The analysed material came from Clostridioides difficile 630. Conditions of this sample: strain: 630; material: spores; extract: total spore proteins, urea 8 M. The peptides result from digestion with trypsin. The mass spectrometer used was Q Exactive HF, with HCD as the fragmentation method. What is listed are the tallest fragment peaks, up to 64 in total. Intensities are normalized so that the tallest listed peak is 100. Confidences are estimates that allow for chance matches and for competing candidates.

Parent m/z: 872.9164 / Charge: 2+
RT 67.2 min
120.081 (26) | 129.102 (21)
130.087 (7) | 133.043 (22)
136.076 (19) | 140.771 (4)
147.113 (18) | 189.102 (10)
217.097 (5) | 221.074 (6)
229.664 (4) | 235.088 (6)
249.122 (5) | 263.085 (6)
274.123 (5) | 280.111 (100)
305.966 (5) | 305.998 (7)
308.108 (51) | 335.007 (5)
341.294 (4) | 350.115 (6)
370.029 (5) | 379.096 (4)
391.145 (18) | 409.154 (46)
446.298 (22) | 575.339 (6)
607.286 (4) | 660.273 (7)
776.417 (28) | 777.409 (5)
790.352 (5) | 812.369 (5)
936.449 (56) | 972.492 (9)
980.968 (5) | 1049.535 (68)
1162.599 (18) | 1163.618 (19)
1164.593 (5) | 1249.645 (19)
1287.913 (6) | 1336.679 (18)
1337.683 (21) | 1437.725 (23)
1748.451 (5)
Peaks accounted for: 147.113 [y1 +K], 446.298 [y4 +SVI], 575.339 [y5 +E], 776.417 [y7 +SN], 936.449 [y8 +C[+57.0215]], 1049.535 [y9 +I], 1162.599 [y10 +I], 1249.645 [y11 +S], 1336.679 [y12 +S], 1437.725 [y13 +T], 308.108 [b2 +C[+57.0215]F], 409.154 [b3 +T], 129.102 [y1-18], 130.087 [y1-17], 391.145 [b3-18], 133.043 [a1], 280.111 [a2], 249.122 [int(FT)], 274.123 [int(IC[+57.0215])], 120.081 [immonium F], 1337.683 [y12 M+1]
Interpretation: C[+57.0215]FTSSIIC[+57.0215]SNESVIK [0.99]
Formula: C73H121N19O26S2 | Calculated monoisotopic mass: 1743.8172 Da | Mass error: +0.6 ppm | Matched intensity: 78% | Bond coverage: 10 of 14 | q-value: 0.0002 | Source protein: NAD kinase (ppnK, Q18AP9) | Taxon: Clostridioides difficile | Order not shown by the fragments: C1-F2, S9-N10, S12-I14